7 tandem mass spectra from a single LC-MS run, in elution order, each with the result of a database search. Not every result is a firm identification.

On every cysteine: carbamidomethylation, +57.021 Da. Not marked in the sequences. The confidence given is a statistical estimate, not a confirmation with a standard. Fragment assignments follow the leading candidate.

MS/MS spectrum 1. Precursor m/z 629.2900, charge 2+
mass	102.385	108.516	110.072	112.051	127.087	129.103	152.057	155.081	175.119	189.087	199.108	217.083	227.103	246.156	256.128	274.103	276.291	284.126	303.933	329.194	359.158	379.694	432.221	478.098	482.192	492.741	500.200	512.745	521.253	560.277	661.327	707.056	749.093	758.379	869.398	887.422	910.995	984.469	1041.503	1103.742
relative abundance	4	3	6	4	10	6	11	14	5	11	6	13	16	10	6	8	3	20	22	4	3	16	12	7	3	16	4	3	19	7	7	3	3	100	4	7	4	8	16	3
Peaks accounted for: 127.087: int(GP-CO), 155.081: int(GP), 175.119: y1, 189.087: a2, 199.108: int(PT), 217.083: b2, 227.103: int(PE), 246.156: y2, 274.103: b3, 284.126: int(EGP), 379.694: y7^2, 432.221: y4, 482.192: b5-H2O, 492.741: y9^2, 500.200: b5, 512.745: y10-NH3^2, 521.253: y10^2, 560.277: y5, 661.327: y6, 758.379: y7, 887.422: y8, 984.469: y9, 1041.503: y10
Peptide candidates:
* SEGPEPTQGEAR | very high
Bond coverage: 9 of 11
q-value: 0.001
Protein: Caveolae-associated protein 1 (Cavin1, O54724)

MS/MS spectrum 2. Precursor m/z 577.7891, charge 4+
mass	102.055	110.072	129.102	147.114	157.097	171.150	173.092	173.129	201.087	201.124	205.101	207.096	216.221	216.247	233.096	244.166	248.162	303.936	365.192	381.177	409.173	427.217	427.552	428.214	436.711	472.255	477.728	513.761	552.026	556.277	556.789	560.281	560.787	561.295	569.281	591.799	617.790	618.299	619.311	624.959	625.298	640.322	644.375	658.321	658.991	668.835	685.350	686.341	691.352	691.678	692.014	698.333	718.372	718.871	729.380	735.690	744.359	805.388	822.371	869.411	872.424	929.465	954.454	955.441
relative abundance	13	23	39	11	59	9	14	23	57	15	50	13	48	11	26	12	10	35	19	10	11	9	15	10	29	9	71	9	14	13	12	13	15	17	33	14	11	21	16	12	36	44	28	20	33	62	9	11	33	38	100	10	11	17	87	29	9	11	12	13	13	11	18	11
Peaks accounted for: 102.055: imm. E, 110.072: imm. H, 427.217: y13^3, 427.552: y13^3 M+1, 436.711: b8^2, 477.728: b9-NH3^2, 556.277: y11^2, 591.799: y12^2, 640.322: y13^2, 644.375: y6, 668.835: y14^2, 718.372: y15^2, 718.871: y15^2 M+1, 744.359: b6, 872.424: b8, 954.454: y20^2
Peptide candidates:
* KRDSEQGAVGPASDGAHPVTTAR at M+1 | high
Bond coverage: 8 of 22
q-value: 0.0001
Protein: Tenascin XB (Tnxb, A0A5F8MPH8)

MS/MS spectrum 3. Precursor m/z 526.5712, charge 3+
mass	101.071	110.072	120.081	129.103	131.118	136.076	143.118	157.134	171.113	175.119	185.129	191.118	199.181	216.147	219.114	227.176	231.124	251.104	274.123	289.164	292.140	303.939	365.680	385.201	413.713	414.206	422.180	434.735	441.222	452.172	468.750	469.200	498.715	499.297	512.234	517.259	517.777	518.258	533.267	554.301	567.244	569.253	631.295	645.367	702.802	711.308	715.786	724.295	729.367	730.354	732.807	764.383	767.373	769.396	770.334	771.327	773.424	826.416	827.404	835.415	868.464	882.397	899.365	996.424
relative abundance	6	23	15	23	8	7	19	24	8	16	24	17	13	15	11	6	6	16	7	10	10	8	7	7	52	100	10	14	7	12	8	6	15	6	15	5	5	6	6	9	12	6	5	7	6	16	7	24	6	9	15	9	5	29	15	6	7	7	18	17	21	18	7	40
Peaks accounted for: 110.072: imm. H, 120.081: imm. F, 129.103: a1, 175.119: y1, 422.180: y3, 498.715: y8^2, 567.244: y9^2, 569.253: y4, 631.295: y10^2, 702.802: y11-NH3^2, 711.308: y11^2, 770.334: y6, 899.365: y7, 996.424: y8
Peptide candidates:
* [+43.0058]-ICKHPESNFCSR | low
* ICK[+43.0058]HPESNFCSR | low
The doubt is over which residue is modified.
Protein: Alcohol dehydrogenase 1 (Adh1, P00329)

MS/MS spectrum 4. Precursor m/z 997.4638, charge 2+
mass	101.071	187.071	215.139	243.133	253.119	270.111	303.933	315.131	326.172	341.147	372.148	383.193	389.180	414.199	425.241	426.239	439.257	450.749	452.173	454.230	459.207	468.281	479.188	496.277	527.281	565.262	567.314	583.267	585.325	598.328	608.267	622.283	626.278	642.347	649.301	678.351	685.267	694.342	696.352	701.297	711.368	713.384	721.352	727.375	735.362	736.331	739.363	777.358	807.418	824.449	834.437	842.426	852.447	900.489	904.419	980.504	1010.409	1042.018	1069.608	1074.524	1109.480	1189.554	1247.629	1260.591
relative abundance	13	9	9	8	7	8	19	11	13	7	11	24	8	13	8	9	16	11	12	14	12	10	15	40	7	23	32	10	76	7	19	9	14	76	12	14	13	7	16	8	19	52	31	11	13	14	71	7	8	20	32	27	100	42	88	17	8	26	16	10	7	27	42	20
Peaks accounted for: 101.071: imm. Q, 215.139: b2, 459.207: b4, 479.188: y4, 622.283: y13-NH3^2, 649.301: y6, 736.331: y7, 904.419: y9, 1074.524: y11, 1189.554: y12, 1260.591: y13
Peptide candidates:
* LTDEFQAN[+0.9840]GIPASGICDGK | very high
Bond coverage: 9 of 18
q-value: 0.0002
Protein: Unconventional myosin-Ia (Myo1a, O88329)

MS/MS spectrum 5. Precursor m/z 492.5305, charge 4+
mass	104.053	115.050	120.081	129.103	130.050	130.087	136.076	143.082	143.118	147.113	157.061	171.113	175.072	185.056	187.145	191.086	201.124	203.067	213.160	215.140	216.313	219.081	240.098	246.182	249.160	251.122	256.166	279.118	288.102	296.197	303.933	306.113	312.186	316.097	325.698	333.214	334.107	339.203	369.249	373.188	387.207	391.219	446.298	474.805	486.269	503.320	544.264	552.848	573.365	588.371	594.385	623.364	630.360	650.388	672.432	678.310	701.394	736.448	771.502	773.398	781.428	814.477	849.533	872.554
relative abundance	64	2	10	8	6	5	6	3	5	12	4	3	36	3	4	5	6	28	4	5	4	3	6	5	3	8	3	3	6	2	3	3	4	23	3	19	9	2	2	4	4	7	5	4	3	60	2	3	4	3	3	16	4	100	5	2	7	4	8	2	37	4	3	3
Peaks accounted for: 129.103: y1-H2O, 130.087: y1-NH3, 136.076: imm. Y, 147.113: y1, 249.160: a2, 312.186: y6^2, 474.805: y9^2, 552.848: y11^2, 588.371: y12^2, 623.364: y6, 678.310: b7, 736.448: y7, 849.533: y8
Peptide candidates:
* YLEGTGGLAGVVLLPGGHKK at M+1 | high
Bond coverage: 8 of 19
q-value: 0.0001
Protein: Epiplakin (Eppk1, Q8R0W0)

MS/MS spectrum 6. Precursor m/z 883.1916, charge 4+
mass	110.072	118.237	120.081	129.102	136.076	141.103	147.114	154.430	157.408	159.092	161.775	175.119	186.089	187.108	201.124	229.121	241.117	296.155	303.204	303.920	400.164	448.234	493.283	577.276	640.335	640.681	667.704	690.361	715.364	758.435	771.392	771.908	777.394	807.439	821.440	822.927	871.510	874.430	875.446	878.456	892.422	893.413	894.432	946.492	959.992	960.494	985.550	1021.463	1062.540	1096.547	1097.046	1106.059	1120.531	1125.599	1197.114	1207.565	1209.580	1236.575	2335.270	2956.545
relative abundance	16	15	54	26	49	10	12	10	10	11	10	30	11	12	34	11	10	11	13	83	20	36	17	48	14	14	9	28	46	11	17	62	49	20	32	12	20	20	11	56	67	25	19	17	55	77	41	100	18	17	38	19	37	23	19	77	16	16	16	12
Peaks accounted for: 110.072: imm. H, 120.081: imm. F, 136.076: imm. Y, 159.092: imm. W, 175.119: y1, 187.108: int(SV), 201.124: int(SL), 448.234: y3, 493.283: b9^2, 577.276: y4, 640.335: b16^3, 690.361: y5, 715.364: b12^2, 758.435: b7, 771.908: b13^2, 777.394: y6, 821.440: b14^2, 871.510: b8, 878.456: b15^2, 892.422: y7, 959.992: b16^2, 960.494: b16^2 M+1, 985.550: b9, 1021.463: y8, 1096.547: b19-H2O^2, 1097.046: b19-NH3^2, 1120.531: y9, 1197.114: b21-NH3^2, 1207.565: y10
Peptide candidates:
* AVVHTHLLNPEW[+31.9898]LVNYFGSLSVEDSLECLR | high
Bond coverage: 17 of 29
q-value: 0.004

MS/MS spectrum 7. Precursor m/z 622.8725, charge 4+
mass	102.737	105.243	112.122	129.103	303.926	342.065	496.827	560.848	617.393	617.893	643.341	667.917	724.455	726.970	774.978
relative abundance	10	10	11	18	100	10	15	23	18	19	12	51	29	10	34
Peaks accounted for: 496.827: y9^2, 560.848: y10^2, 617.393: y11^2, 617.893: y11^2 M+1, 667.917: y12^2, 724.455: y13^2, 774.978: y14^2
Peptide candidates:
* KAN[+0.9840]GVVQELTLTLQALGLPRPLR | moderate

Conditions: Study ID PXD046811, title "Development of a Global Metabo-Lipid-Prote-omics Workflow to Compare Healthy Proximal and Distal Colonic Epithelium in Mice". Taxonomy: Mus musculus. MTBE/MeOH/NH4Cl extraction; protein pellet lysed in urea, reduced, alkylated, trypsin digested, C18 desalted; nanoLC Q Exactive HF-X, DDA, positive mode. Sample details: genotype: wild type; health: healthy. Protein cleavage by trypsin. Instrument: Q Exactive HF-X (fragmentation by HCD).